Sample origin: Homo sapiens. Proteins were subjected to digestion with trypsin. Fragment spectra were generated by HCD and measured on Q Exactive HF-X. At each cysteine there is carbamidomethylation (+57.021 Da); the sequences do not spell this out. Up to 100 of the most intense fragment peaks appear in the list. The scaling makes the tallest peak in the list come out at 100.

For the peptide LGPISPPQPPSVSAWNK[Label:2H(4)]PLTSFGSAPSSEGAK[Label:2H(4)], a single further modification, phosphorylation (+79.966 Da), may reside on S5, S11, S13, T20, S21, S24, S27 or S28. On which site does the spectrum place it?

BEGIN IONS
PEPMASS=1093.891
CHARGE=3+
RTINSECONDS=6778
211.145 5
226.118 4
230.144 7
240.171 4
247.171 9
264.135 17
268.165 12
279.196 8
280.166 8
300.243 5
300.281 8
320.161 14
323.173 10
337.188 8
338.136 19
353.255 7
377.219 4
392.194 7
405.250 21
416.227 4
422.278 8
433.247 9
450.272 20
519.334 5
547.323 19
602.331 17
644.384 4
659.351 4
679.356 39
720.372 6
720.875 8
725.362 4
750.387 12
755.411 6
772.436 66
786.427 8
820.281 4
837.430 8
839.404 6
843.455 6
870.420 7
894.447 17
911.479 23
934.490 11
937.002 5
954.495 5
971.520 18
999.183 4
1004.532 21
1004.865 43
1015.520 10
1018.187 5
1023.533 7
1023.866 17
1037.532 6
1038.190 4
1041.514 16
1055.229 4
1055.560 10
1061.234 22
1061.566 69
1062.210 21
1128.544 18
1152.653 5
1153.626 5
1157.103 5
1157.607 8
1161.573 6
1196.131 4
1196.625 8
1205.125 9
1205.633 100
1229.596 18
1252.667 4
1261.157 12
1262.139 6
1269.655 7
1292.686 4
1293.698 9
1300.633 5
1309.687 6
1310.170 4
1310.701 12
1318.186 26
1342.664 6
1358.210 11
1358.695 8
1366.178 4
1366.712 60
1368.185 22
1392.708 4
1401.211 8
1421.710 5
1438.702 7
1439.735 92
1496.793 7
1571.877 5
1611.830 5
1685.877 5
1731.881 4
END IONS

Modification site S5, peptide LGPIS[Phospho]PPQPPSVSAWNK[Label:2H(4)]PLTSFGSAPSSEGAK[Label:2H(4)]. A fit to y_24^2 at 1205.633, y_26^2 at 1318.186 and y_27^2 at 1366.712 is obtained with S5 and not with S11. Fits S5, not S13: y_24^2 at 1205.633, y_26^2 at 1318.186 and y_27^2 at 1366.712. What is seen for y_24^2 at 1205.633, y_27^2 at 1366.712 and y_15 at 1439.735 fits S5 and does not fit T20.

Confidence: almost certain
Marked peaks: {"211.15": "internal PI", "226.12": "internal PQ", "240.17": "a_3", "247.17": "internal NK[Label:2H(4)]", "268.17": "b_3", "279.20": "y_3", "323.17": "internal PPQ", "433.25": "internal WNK[Label:2H(4)]", "450.27": "b_5-H3PO4", "547.32": "b_6-H3PO4", "644.38": "b_7-H3PO4", "679.36": "y_7", "720.37": "y_15^2", "720.88": "y_15^2 13C", "750.39": "y_8", "772.44": "b_8-H3PO4", "786.43": "y_16^2", "837.43": "y_9", "843.46": "y_17^2", "870.42": "b_8", "894.45": "y_10", "1015.52": "y_20^2", "1041.51": "y_11", "1061.23": "precursor-H3PO4^3", "1061.57": "precursor-H3PO4^3 13C", "1128.54": "y_12", "1152.65": "b_12-H3PO4", "1157.10": "y_23^2", "1157.61": "y_23^2 13C", "1196.63": "y_24-H2O^2", "1205.63": "y_24^2", "1229.60": "y_13", "1261.16": "y_25-NH3^2", "1269.66": "y_25^2", "1309.69": "y_26-NH3^2", "1310.70": "b_14-H3PO4", "1318.19": "y_26^2", "1342.66": "y_14", "1358.21": "y_27-NH3^2", "1366.71": "y_27^2", "1401.21": "y_28-H3PO4^2", "1421.71": "y_15-H2O", "1439.74": "y_15", "1496.79": "b_15-H3PO4", "1571.88": "y_16", "1685.88": "y_17"}